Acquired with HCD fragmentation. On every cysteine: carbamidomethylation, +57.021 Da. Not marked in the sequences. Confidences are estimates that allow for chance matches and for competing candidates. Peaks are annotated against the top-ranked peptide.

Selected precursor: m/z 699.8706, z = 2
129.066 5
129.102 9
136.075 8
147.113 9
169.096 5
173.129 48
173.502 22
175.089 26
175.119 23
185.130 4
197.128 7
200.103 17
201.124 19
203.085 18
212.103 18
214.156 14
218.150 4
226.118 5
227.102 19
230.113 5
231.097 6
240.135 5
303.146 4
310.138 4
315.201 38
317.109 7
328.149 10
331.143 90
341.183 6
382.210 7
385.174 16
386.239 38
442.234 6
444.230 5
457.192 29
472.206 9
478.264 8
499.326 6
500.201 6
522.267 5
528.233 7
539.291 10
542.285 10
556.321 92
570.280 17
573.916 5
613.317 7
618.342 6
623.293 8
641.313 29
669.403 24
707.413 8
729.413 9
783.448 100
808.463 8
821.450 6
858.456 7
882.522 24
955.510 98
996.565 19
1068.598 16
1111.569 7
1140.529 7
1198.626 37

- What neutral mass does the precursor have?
  1397.727 Da = 2 × (m/z − 1.00728).

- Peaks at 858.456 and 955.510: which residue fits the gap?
  Spacing 97.054 -> proline (P), residue mass 97.053.

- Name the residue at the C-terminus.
  Lysine [K].

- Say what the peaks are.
  955.510 y9; 331.143 b3; 386.239 y4; 315.201 y3; 457.192 int PETE; 641.313 int PETEIA; 175.089 a2; 201.124 y2-NH3; 203.085 b2; 570.280 int PETEI; 1068.598 y10; 328.149 int PET; 147.113 y1; 729.413 y7; 129.102 y1-H2O; 478.264 y9(2+); 858.456 y8; 499.326 y5; 240.135 int APA; 444.230 b4; 310.138 int PET-H2O; 303.146 a3; 218.150 y2

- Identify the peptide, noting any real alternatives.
  MAQLPETEIAPAK
Est. probability: 99%

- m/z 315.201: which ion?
  Ion: y3. m/z: 315.201. Corresponds to the last 3 residues (PAK), charge 1+.

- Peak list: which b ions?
  b2, b3 and b4.

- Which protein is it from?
  Microtubule-associated protein 4 (MAP4, P27816), residues 478 to 490.